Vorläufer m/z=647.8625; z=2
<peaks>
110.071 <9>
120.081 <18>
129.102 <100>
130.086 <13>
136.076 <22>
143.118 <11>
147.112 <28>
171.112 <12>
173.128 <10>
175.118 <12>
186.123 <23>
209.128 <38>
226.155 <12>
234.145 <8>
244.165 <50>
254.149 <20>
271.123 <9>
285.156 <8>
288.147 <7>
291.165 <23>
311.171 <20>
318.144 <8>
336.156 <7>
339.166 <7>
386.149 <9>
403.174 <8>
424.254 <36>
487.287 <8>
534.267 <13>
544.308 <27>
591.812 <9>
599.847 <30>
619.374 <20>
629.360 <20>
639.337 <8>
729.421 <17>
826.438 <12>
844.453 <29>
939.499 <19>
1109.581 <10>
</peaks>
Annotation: 147.112 [y1], 244.165 [y2], 939.499 [y8], 186.123 [b2], 129.102 [y1-H2O], 130.086 [y1-NH3], 226.155 [y2-H2O], 136.076 [Imm-Y]
Top candidate: GKGLGYAQYLPK
Confidence in the match: 90%
Next best: -
Modifications: none
Intensity explained: 36%
Protein's organism: Rattus norvegicus
Order not fixed by the main ion series: G1-K2, G3-L4, G5-L10

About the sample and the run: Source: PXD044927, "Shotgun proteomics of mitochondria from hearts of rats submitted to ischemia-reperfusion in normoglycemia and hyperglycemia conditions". Sampled organism(s): Rattus norvegicus. Conditions of this sample: material: cardiac mitochondria; treatment: ex vivo ischemia-reperfusion; medium: hyperglycemic Krebs-Henseleit buffer. Enzyme: trypsin. Note that the instrument was Q Exactive HF.